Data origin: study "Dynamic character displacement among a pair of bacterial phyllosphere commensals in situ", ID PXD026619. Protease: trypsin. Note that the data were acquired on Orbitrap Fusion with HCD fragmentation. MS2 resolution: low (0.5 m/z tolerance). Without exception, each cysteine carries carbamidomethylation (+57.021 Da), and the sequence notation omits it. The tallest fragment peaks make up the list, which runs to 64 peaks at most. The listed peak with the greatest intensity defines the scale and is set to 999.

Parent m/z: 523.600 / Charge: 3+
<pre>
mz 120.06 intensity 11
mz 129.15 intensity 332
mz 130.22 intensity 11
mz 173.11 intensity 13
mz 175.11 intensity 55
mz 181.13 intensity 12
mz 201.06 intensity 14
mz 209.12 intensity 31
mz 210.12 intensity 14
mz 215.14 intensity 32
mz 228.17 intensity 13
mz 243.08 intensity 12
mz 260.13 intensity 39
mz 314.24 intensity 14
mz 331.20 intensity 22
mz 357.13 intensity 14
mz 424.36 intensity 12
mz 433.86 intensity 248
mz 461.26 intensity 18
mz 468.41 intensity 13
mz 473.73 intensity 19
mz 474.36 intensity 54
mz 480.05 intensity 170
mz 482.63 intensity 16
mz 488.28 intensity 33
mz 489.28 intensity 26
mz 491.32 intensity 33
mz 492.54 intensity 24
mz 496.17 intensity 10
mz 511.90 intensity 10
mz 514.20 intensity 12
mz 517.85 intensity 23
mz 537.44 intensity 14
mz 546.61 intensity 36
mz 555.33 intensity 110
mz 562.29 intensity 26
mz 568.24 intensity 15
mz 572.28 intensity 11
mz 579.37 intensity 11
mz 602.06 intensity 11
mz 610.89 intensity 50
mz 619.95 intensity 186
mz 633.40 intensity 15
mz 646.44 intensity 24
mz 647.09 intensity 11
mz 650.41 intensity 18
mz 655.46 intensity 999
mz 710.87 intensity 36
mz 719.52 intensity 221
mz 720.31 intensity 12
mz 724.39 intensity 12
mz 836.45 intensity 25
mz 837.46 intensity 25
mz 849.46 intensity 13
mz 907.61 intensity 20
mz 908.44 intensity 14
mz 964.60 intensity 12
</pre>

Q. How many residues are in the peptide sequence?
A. 13 residues.

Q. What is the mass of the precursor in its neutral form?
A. From (m/z − 1.00728) × 3 we get 1567.778 Da.

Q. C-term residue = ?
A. Residue: arginine (R).

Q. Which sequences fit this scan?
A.
1. MKAEQDSSLTFRR, 99%

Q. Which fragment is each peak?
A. 175.11 [y1] | 260.13 [b2] | 433.86 [y7 2+] | 480.05 [y12 3+] | 491.32 [y8 2+] | 517.85 [p-H2O 3+] | 555.33 [y9 2+] | 562.29 [y4-NH3] | 619.95 [b11 2+ or y10 2+] | 646.44 [y11-H2O 2+] | 655.46 [y11 2+] | 719.52 [y12 2+]